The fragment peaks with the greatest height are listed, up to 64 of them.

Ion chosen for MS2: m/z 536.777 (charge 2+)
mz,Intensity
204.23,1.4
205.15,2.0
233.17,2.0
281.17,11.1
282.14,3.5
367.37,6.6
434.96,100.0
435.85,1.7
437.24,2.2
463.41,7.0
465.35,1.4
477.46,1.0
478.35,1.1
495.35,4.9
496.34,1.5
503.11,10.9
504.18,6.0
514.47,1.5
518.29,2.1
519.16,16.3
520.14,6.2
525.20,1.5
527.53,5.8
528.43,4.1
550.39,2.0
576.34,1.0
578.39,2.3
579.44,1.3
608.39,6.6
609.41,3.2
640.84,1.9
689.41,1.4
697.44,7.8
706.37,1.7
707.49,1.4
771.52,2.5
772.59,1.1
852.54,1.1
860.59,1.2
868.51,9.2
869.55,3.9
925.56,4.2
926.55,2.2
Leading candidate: FGPYLQYGK (50%); FGPYIQYGK (50%)
Leucine and isoleucine cannot be told apart here.
Neutral mass: 1071.539 Da
Fragment ions (top candidate):
204.23 → y(2)
367.37 → y(3)
434.96 → y(7)²⁺
437.24 → a(4)
463.41 → y(8)²⁺
495.35 → y(4)
496.34 → y(4) M+1
578.39 → b(5)
608.39 → y(5)
609.41 → y(5) M+1
771.52 → y(6)
772.59 → y(6) M+1
868.51 → y(7)
925.56 → y(8)
926.55 → b(8)

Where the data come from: The study's record names Bathymodiolus thermophilus and Bathymodiolus azoricus. Digestion protease: trypsin. Fragment tolerance: 0.5 m/z.